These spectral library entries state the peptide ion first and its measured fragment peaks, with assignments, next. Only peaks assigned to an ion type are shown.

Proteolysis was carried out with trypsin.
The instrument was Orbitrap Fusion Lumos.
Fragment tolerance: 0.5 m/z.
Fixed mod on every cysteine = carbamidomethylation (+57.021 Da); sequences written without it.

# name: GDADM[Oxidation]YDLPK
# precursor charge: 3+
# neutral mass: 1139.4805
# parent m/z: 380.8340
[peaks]
136.13(5) "Y immonium", 173.08(100) "b2", 244.12(53) "y2", 357.20(27) "y3", 472.19(34) "y4", 542.33(8) "y9(2+)"
Confidence in the match: 99%